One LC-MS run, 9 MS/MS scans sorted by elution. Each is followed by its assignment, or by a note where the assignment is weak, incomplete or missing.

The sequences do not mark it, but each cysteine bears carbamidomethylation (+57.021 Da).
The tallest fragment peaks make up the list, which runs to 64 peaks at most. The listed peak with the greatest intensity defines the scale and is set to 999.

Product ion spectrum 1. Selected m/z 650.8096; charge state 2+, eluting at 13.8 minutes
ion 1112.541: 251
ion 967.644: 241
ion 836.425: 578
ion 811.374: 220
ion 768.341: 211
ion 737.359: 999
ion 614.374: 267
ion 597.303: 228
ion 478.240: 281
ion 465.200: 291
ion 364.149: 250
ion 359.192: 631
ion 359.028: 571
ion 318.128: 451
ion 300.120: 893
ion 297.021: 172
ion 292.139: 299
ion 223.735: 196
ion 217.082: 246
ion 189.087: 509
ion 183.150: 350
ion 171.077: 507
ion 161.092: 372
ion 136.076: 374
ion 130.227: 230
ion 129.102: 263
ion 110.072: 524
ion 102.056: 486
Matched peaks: 102.056 immonium E | 110.072 immonium H | 129.102 y1-H2O+ | 161.092 a2+ | 171.077 b2-H2O+ | 189.087 b2+ | 217.082 int(SE) | 292.139 int(PGH) | 300.120 b3-H2O+ | 318.128 b3+ | 359.192 y3+ | 364.149 int(SEF) | 465.200 b4+ | 478.240 y4-H2O+ | 737.359 y7+ | 836.425 y8+ | 1112.541 y10+
Candidates, best first:
* TSEFVSPGHPDK, probability 80%

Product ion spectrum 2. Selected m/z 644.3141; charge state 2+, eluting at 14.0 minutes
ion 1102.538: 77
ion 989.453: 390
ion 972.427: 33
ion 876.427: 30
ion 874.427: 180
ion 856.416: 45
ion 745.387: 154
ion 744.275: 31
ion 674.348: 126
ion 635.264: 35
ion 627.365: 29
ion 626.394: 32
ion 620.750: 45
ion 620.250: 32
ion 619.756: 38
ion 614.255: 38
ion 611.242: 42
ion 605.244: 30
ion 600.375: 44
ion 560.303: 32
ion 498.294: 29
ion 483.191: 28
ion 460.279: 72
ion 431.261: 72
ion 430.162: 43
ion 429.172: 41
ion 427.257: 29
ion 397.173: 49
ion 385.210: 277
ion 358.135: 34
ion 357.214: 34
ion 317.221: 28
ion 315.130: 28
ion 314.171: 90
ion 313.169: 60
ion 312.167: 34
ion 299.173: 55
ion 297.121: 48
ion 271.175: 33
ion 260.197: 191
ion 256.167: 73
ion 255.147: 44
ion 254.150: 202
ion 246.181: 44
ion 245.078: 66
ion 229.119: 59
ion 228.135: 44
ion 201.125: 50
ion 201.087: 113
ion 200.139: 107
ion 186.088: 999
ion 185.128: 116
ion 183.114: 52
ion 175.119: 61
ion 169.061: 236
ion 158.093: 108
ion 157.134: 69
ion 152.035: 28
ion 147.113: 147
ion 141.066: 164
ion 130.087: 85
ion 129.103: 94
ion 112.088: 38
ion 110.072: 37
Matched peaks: 129.103 y1-H2O+ | 130.087 y1-NH3+ | 147.113 y1+ | 158.093 a2+ | 169.061 b2-NH3+ | 186.088 b2+ | 200.139 int(NI-CO) | 201.087 int(EA) | 201.125 int(ID-CO) | 228.135 int(NI) | 229.119 int(ID) | 245.078 int(DE) | 246.181 y2+ | 271.175 a3+ | 297.121 int(EAN-H2O) | 299.173 b3+ | 315.130 int(EAN) | 317.221 y3+ | 358.135 int(NEN) | 397.173 b4-NH3+ | 429.172 int(ANEN) | 431.261 y4+ | 560.303 y5+ | 674.348 y6+ | 745.387 y7+ | 856.416 y8-H2O+ | 874.427 y8+ | 972.427 y9-NH3+ | 989.453 y9+ | 1102.538 y10+
Candidates, best first:
* ANIDEANENAVK, probability 99%
Modified residues: none; Formula: C52H86N16O22; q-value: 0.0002

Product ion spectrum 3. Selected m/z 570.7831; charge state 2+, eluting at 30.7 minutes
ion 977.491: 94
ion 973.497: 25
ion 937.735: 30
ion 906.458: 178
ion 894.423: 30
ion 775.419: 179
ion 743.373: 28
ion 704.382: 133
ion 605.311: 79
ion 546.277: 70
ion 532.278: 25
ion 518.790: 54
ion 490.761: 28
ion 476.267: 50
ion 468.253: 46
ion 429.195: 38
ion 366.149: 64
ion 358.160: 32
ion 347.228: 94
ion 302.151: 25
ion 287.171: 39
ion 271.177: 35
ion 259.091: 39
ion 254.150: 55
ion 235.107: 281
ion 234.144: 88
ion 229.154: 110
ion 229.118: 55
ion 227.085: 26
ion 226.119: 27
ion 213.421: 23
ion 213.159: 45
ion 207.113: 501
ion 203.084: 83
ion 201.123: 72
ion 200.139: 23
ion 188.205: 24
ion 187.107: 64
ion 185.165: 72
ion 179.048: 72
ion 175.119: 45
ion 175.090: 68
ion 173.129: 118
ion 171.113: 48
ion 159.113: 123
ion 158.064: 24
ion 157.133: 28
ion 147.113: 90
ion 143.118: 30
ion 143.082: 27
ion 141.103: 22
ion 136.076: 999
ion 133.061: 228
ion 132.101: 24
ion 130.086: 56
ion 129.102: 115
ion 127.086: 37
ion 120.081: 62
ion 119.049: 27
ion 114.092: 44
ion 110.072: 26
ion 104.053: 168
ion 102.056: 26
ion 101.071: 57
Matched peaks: 102.056 immonium E | 104.053 immonium M | 129.102 y1-H2O+ | 130.086 y1-NH3+ | 136.076 immonium Y | 143.118 int(AV-CO) | 147.113 y1+ | 171.113 int(AV) | 173.129 int(LS-CO) | 175.090 int(AM-CO) | 201.123 int(LS) | 203.084 int(AM) | 207.113 a2+ | 229.118 int(VE) | 234.144 y2+ | 235.107 b2+ | 259.091 int(EE) | 302.151 int(MAV) | 347.228 y3+ | 358.160 int(VEE) | 366.149 b3+ | 429.195 int(AVEE) | 476.267 y4+ | 605.311 y5+ | 704.382 y6+ | 775.419 y7+ | 906.458 y8+ | 977.491 y9+
Candidates, best first:
* YAMAVEELSK, probability 99%
Modified residues: none; Formula: C50H81N11O17S; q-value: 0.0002

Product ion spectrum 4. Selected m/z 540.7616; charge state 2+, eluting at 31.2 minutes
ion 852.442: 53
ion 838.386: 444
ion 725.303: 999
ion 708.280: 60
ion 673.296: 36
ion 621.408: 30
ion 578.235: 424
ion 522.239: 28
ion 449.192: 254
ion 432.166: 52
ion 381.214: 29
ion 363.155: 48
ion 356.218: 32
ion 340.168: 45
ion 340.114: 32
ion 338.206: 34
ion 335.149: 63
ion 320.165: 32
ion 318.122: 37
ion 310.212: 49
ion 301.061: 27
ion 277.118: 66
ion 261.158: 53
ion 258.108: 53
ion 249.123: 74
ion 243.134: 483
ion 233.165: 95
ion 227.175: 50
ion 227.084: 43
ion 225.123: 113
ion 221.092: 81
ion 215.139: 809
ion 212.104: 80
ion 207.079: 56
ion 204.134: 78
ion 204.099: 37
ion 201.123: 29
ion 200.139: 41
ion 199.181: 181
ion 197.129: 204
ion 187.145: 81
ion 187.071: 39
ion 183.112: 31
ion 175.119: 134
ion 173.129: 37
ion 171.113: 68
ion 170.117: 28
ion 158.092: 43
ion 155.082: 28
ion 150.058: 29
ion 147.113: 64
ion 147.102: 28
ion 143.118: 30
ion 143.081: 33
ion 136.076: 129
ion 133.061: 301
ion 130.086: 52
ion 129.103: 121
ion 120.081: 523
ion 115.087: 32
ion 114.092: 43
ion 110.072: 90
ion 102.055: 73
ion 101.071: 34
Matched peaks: 102.055 a1+ | 120.081 immonium F | 158.092 y1-NH3+ | 175.119 y1+ | 199.181 int(LI-CO) | 215.139 a2+ | 225.123 b2-H2O+ | 227.175 int(LI) | 233.165 int(IF-CO) | 243.134 b2+ | 249.123 int(FE-CO) | 261.158 int(IF) | 277.118 int(FE) | 318.122 y2-NH3+ | 335.149 y2+ | 338.206 b3-H2O+ | 356.218 b3+ | 363.155 y5++ | 432.166 y3-NH3+ | 449.192 y3+ | 578.235 y4+ | 708.280 y5-NH3+ | 725.303 y5+ | 838.386 y6+
Candidates, best first:
* ELIFENCR, probability 99%
Modified residues: only the fixed ones; Formula: C46H73N13O15S; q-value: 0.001

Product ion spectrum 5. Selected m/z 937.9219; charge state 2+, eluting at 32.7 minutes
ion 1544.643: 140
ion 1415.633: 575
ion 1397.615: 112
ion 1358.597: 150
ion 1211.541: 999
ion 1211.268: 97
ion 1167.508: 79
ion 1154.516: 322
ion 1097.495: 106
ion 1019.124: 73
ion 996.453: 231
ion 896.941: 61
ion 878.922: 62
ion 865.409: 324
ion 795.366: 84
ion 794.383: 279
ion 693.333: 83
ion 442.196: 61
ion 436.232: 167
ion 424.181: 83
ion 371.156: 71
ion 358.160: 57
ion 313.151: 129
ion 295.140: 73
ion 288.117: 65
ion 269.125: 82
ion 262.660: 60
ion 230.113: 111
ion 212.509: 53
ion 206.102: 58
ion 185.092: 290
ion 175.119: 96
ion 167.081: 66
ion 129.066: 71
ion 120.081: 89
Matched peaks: 120.081 immonium F | 129.066 b2+ | 175.119 y1+ | 230.113 b3+ | 288.117 int(TEG) | 313.151 b4-H2O+ | 436.232 y3+ | 442.196 b5-H2O+ | 693.333 y5+ | 794.383 y6+ | 865.409 y7+ | 996.453 y8+ | 1097.495 y9+ | 1154.516 y10+ | 1211.541 y11+ | 1358.597 y12+ | 1397.615 y13-H2O+ | 1415.633 y13+
Candidates, best first:
* GATTEGFGGTMATQENFR, probability 99%
Modified residues: none; Formula: C78H119N23O29S; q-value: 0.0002

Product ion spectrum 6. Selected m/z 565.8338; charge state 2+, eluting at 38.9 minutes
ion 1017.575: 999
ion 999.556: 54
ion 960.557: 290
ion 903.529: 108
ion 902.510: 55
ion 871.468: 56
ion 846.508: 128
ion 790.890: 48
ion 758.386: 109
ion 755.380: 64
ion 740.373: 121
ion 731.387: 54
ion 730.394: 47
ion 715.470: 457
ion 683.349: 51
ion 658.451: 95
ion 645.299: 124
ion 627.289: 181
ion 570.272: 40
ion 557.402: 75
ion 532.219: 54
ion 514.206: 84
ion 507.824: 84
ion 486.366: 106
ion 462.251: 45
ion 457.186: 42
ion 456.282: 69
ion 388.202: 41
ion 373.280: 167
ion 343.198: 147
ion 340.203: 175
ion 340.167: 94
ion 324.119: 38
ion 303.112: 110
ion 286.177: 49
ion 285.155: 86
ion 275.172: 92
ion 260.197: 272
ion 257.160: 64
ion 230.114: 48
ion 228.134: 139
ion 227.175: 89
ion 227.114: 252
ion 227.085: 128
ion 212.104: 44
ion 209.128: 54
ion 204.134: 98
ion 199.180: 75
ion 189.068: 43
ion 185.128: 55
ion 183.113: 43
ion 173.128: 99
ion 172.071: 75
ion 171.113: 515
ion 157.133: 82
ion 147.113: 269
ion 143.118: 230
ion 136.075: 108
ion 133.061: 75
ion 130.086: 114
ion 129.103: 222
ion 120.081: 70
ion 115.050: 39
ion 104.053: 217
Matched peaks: 104.053 immonium M | 115.050 int(GG) | 129.103 y1-H2O+ | 130.086 y1-NH3+ | 143.118 a2+ | 147.113 y1+ | 157.133 int(AL-CO) | 171.113 b2+ | 172.071 int(GGG) | 185.128 int(AL) | 189.068 int(GM) | 199.180 int(LI-CO) | 212.104 int(GTA-H2O) | 227.175 int(LI) | 228.134 b3+ | 230.114 int(GTA) | 257.160 a4+ | 260.197 y2+ | 285.155 b4+ | 286.177 int(TAL) | 303.112 int(GGGM) | 343.198 int(GTAL) | 373.280 y3+ | 486.366 y4+ | 557.402 y5+ | 627.289 b8-H2O+ | 645.299 b8+ | 658.451 y6+ | 715.470 y7+ | 730.394 a9+ | 740.373 b9-H2O+ | 758.386 b9+ | 846.508 y8+ | 871.468 b10+ | 903.529 y9+ | 960.557 y10+ | 999.556 y11-H2O+ | 1017.575 y11+
Candidates, best first:
* IGGGMGTALILK, probability 99%
Modified residues: none; Formula: C50H91N13O14S; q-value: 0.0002

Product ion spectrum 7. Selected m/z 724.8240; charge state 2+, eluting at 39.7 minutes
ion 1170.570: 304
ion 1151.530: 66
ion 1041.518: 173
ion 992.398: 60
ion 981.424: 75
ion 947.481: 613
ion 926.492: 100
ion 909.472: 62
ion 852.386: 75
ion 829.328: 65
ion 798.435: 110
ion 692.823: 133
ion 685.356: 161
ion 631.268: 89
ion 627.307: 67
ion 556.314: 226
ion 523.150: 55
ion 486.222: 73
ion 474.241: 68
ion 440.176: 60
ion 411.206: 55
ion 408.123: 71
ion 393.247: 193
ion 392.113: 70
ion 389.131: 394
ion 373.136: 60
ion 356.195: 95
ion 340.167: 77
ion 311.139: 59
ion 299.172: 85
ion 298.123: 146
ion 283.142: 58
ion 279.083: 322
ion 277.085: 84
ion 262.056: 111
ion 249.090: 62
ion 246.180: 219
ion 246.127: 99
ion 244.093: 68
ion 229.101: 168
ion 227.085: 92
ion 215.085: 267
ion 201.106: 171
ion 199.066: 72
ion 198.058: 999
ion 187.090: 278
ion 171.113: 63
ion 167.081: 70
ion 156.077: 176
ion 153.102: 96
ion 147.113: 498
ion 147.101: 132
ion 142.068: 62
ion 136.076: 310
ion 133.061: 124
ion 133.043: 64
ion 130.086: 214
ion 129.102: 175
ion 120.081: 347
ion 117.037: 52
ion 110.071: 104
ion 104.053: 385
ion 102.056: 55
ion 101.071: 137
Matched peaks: 101.071 immonium Q | 102.056 immonium E | 104.053 immonium M | 120.081 immonium F | 129.102 y1-H2O+ | 130.086 y1-NH3+ | 136.076 immonium Y | 147.113 y1+ | 215.085 b2-CH4SO+ | 246.180 y2+ | 279.083 b2+ | 373.136 int(EDQ) | 392.113 int(M(ox)ED) | 393.247 y3+ | 408.123 b3+ | 523.150 b4+ | 556.314 y4+ | 685.356 y5+ | 692.823 prec-CH4SO++ | 798.435 y6+ | 909.472 y7-NH3+ | 926.492 y7+ | 992.398 b8-CH4SO+ | 1041.518 y8+ | 1170.570 y9+
Candidates, best first:
* MM(ox)EDQIEYFVK, probability 60%
* M(ox)MEDQIEYFVK, probability 40%
Too few site-determining ions to place the modification firmly.

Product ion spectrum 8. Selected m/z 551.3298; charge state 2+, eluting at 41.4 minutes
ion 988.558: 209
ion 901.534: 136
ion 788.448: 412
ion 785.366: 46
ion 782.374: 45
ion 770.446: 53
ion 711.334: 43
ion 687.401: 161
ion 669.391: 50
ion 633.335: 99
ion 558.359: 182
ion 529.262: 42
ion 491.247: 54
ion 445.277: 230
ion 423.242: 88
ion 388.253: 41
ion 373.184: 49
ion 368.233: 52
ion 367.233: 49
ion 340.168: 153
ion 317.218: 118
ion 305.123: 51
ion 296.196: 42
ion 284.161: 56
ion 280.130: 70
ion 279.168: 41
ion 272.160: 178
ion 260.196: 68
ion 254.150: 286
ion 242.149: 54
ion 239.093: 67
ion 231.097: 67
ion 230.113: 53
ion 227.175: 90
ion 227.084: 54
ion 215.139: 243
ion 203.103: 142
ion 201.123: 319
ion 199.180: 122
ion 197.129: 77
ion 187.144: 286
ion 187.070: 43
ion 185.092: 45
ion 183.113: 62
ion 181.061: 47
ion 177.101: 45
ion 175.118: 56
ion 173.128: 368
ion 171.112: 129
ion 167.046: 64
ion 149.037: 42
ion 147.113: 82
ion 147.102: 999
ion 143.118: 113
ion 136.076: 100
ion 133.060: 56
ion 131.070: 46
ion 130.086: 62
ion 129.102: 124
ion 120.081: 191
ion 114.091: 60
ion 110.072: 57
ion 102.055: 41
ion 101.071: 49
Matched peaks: 102.055 immonium E | 129.102 y1-H2O+ | 130.086 y1-NH3+ | 147.113 y1+ | 173.128 a2+ | 183.113 b2-H2O+ | 201.123 b2+ | 242.149 int(IGA) | 260.196 y2+ | 296.196 b3-H2O+ | 317.218 y3+ | 388.253 y4+ | 445.277 y5+ | 558.359 y6+ | 669.391 y7-H2O+ | 687.401 y7+ | 770.446 y8-H2O+ | 788.448 y8+ | 901.534 y9+ | 988.558 y10+
Candidates, best first:
* LSITEIGAGLK, probability 99%
Modified residues: none; Formula: C49H88N12O16; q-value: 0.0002

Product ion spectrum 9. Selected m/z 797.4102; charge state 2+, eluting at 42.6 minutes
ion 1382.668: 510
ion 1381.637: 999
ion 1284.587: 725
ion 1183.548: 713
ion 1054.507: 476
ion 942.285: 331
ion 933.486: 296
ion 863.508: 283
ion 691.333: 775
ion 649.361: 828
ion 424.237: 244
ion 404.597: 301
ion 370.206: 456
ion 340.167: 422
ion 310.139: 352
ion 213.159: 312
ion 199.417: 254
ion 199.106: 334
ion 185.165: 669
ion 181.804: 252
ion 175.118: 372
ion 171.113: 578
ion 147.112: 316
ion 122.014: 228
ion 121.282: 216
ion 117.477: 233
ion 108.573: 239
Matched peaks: 171.113 int(PT-CO) | 175.118 y1+ | 185.165 a2+ | 199.106 int(PT) | 213.159 b2+ | 649.361 y5+ | 691.333 y11++ | 1054.507 y8+ | 1183.548 y9+ | 1284.587 y10+ | 1381.637 y11+
Candidates, best first:
* VIPTEEEFPYTIR, probability 99%
Modified residues: none; Formula: C74H112N16O23; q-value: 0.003

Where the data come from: Proteins were cut into peptides with trypsin. Acquisition: HCD on Q Exactive HF.